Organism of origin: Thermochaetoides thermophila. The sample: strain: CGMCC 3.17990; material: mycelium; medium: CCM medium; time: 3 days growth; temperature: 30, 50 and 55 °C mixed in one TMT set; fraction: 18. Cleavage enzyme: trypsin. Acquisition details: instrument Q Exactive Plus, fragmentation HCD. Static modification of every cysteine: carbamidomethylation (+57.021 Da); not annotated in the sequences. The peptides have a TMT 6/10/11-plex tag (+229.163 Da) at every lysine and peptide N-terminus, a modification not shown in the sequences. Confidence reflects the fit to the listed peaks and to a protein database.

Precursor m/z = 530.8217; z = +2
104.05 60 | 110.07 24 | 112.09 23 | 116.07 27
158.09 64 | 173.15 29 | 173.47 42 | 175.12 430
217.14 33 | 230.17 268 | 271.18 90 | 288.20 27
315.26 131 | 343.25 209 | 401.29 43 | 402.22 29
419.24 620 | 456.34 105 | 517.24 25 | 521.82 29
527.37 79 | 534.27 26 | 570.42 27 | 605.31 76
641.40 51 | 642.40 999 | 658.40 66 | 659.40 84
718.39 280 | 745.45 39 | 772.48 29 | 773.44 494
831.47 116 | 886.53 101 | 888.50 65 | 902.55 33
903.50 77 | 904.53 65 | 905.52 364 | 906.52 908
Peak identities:
104.05	imm M
112.09	imm R-NH3
158.09	y1-NH3
175.12	y1
230.17	tag ion
271.18	y2-NH3
288.20	y2
315.26	a1
343.25	b1
402.22	y3-NH3
419.24	y3
456.34	b2
517.24	y4-NH3
521.82	prec-H2O^2
527.37	b3
534.27	y4
605.31	y5
642.40	b4
718.39	y6
745.45	a5
773.44	b5
886.53	b6
Ranking:
* IIADMIR (near certain)
PTMs: only the fixed ones | Chemical formula: C44[13C]4H86N11[15N]O12S | Monoisotopic mass: 1059.6313 Da | Intensity explained: 67% | Cleavages seen: 6 of 6 | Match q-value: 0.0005 | Neutral mass: 1059.629 Da | Order taken from the database: none